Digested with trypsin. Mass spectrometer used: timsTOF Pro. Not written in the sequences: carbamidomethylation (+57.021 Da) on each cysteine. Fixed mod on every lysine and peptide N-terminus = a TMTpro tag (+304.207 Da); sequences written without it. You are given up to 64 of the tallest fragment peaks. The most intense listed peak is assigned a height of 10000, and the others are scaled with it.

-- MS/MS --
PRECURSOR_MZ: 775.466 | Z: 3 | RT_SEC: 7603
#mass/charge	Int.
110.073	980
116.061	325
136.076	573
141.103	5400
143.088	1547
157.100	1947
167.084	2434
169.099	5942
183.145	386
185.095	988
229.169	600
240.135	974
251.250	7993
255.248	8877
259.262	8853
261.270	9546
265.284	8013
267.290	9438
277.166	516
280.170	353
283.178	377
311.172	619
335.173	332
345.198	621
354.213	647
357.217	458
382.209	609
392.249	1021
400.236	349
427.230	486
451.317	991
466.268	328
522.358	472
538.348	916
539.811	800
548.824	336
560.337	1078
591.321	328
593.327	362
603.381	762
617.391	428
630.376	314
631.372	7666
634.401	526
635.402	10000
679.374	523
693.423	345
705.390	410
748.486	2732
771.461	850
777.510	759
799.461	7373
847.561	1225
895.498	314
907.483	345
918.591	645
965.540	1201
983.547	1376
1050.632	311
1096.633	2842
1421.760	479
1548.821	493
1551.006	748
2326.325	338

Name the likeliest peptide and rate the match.
SPAAPAPSLPAAAAVLPSK - very strong, 99%

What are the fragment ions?
int(PAA) 240.135
int(AAPA) 311.172
int(PAAAA) 382.209
b1 392.249
y1 451.317
int(PAPSL) 466.268
y2 538.348
b3 560.337
a4 603.381
y3-H2O 617.391
b4 631.372
y3 635.402
y4 748.486
a6 771.461
b6 799.461
y5 847.561
y6 918.591
b8-H2O 965.540
b8 983.547
b9 1096.633

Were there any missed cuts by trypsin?
Zero.

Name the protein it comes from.
Reticulon (Rtn4, A0A8C2M971), residues 113 to 131.